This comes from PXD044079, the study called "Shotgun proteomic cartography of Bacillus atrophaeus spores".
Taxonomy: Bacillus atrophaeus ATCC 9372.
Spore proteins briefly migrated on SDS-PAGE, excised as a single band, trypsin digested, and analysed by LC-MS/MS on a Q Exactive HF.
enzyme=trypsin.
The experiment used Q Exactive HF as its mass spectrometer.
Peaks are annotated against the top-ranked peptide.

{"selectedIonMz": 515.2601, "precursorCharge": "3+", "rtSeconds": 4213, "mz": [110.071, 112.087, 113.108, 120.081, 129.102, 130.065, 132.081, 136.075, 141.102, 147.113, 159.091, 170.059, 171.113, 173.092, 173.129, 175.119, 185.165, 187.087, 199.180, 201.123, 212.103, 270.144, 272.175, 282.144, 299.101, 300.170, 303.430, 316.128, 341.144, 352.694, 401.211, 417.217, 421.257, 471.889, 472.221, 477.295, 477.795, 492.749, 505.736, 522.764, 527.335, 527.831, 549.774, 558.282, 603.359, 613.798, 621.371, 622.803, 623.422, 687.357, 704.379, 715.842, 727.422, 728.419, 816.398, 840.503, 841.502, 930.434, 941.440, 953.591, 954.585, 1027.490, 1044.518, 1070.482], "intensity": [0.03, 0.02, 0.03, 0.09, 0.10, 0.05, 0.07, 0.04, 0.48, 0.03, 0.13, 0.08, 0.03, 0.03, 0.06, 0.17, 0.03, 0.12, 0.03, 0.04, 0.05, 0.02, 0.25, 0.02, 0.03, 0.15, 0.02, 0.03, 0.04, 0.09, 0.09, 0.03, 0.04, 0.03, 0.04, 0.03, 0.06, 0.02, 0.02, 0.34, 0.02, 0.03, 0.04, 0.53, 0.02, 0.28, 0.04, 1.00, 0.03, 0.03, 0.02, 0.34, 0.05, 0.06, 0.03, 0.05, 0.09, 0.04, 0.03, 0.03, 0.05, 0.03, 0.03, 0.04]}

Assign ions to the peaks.
mz,ion
175.12,y(1)
401.21,y(3)
704.38,y(5)
352.69,y(5) 2+
417.22,y(6) 2+
1044.52,y(8)
522.76,y(8) 2+
558.28,y(9) 2+
622.80,y(10) 2+
715.84,y(11) 2+
300.17,b(2)
687.36,y(5)-NH3
816.40,y(6)-NH3
930.43,y(7)-NH3
1027.49,y(8)-NH3
549.77,y(9)-NH3 2+
613.80,y(10)-H2O 2+
272.18,a(2)
212.10,internal PN
316.13,internal WE
341.14,internal PNE
112.09,imm(R-NH3)
120.08,imm(F)
159.09,imm(W)

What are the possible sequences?
LWEAPNEFRPER [secure, 99%]

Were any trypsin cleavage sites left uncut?
Zero.

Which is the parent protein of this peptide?
Fatty acid beta-hydroxylating cytochrome P450 (BATR1942_19655, A0ABN3ZH56), residues 329 to 340.